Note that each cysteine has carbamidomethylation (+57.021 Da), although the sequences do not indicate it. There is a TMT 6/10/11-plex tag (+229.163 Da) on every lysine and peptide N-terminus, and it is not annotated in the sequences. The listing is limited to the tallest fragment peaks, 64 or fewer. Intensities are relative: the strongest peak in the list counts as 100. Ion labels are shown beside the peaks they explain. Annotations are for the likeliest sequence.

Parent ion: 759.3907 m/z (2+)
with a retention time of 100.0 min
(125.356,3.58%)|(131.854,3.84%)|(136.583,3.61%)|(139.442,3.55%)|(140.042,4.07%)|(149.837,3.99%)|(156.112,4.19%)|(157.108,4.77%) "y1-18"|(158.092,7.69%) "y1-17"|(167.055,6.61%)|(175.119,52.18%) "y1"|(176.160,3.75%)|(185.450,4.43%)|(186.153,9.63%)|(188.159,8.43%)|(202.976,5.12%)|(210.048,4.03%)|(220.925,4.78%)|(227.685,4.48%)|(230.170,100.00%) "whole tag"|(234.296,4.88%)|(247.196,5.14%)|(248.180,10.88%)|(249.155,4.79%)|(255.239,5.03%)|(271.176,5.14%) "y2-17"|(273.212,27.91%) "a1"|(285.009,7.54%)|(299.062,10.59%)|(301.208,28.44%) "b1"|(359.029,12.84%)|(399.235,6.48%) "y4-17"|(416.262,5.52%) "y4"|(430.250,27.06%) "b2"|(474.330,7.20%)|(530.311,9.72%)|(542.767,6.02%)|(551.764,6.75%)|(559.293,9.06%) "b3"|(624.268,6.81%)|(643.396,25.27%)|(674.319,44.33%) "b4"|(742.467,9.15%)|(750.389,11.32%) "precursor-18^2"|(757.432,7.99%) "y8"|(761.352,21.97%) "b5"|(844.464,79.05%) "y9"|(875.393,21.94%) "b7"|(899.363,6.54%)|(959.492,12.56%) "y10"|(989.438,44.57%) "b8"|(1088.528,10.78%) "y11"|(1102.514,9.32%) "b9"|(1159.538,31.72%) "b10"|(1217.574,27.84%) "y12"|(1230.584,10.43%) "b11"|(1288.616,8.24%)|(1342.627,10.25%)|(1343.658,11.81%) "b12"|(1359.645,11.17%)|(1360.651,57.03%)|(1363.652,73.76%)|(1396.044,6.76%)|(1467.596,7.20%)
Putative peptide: AEEDSGGNLGALR [near certain, 99%]
PTMs: only the fixed ones | Molecular formula: C59[13C]4H105N18[15N]O24 | Mass error: -1.0 ppm | Explained intensity: 61% | Bond coverage: 11 of 12 | Protein's organism: Homo sapiens | Measured neutral mass: 1516.767 Da | Stretches of unproven order: none

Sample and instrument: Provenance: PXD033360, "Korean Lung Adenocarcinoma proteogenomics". The biological source of the sample is Homo sapiens. The peptides result from digestion with trypsin. Tandem mass spectra were obtained on Q Exactive by means of HCD fragmentation.